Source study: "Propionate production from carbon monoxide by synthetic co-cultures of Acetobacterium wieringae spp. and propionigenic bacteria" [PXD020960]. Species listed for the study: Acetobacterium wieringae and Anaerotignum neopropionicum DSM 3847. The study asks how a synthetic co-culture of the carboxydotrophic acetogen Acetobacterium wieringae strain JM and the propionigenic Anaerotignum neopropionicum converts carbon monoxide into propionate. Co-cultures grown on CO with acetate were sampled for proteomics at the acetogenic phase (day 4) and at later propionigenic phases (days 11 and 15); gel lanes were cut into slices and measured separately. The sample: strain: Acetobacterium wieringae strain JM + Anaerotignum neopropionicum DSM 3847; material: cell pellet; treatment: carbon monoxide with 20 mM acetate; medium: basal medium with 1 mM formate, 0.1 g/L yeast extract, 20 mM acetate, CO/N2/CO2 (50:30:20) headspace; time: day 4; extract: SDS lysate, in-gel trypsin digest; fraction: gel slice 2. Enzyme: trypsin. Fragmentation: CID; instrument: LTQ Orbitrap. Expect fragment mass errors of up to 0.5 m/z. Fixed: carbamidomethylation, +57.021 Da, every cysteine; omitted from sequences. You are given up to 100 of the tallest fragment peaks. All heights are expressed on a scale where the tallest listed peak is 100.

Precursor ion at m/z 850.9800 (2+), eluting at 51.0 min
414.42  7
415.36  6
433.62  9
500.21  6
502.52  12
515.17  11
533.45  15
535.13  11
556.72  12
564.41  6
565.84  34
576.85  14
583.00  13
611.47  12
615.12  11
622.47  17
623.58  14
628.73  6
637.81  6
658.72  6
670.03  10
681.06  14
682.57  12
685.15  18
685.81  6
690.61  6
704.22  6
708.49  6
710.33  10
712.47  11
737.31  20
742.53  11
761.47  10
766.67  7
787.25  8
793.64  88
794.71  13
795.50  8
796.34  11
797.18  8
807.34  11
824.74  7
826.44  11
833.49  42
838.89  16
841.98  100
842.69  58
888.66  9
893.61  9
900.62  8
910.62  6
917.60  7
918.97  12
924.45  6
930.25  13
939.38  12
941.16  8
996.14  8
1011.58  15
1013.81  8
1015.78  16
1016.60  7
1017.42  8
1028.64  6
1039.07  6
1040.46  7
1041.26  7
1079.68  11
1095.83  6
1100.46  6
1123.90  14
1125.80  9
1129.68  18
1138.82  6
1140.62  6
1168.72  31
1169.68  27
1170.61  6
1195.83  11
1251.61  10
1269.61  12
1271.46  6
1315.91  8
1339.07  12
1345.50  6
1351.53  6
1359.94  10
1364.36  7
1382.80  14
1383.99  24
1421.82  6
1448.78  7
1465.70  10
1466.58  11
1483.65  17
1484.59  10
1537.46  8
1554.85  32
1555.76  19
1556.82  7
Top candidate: DILDDLVRVETLTAK [almost certain, 99%]
Formula: C74H129N19O26
Error: +5.8 ppm
Intensity explained: 38%
Bond coverage: 11 of 14
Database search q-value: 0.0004
Observed mass: 1699.945 Da
Order taken from the database: V9-E10
Identified fragments: 414.42 is y4-H2O+, 533.45 is y5+, 565.84 is y10++, 685.15 is b6+, 761.47 is y7+, 793.64 is y14++, 841.98 is p-H2O++, 900.62 is y8-NH3+, 917.60 is y8+, 1129.68 is y10+, 1140.62 is a10+, 1168.72 is b10+, 1169.68 is b10+ isotope, 1251.61 is b11-H2O+, 1269.61 is b11+, 1359.94 is y12+, 1382.80 is b12+, 1465.70 is b13-H2O+, 1483.65 is b13+, 1484.59 is b13+ isotope, 1554.85 is b14+, 1555.76 is b14+ isotope